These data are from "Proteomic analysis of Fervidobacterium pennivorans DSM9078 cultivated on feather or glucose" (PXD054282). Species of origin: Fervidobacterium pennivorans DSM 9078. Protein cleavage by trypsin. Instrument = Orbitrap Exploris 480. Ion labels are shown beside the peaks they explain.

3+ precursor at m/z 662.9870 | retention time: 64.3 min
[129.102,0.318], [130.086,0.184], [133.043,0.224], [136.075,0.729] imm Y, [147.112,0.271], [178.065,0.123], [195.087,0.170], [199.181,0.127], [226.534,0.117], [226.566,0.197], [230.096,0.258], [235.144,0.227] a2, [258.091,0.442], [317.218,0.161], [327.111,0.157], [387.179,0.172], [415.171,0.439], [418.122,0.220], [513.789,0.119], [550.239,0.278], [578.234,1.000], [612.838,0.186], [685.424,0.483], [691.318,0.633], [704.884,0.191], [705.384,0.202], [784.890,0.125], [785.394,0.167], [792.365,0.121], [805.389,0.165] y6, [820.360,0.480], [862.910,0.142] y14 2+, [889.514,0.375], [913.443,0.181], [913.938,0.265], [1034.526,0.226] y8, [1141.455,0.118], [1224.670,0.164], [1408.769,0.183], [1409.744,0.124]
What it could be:
1. VYDGEEFLTKEQMLER (60%)